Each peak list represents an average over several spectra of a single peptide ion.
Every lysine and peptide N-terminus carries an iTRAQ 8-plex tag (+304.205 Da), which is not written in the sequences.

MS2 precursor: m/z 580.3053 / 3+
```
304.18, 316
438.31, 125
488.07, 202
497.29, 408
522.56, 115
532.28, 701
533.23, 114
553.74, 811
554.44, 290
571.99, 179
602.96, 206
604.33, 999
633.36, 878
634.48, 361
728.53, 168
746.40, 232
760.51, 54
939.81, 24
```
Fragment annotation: 304.18 (y2), 438.31 (y7++), 497.29 (b6++), 532.28 (y4), 533.23 (y4 isotope), 553.74 (b7++ or y9++), 604.33 (b8++), 633.36 (y5), 746.40 (y6)
What it could be:
1) TVETEELTVEER (0.99)
Source protein: 14-3-3-like protein GF14 upsilon (GRF5, P42645) | Protein positions: 36-47 | Order not fixed by the main ion series: T1-E5, V9-E10, E11-R12

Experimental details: The sample derives from Arabidopsis thaliana. How were the ions fragmented? By CID. Low-resolution MS/MS; allow 0.5 m/z on fragment masses.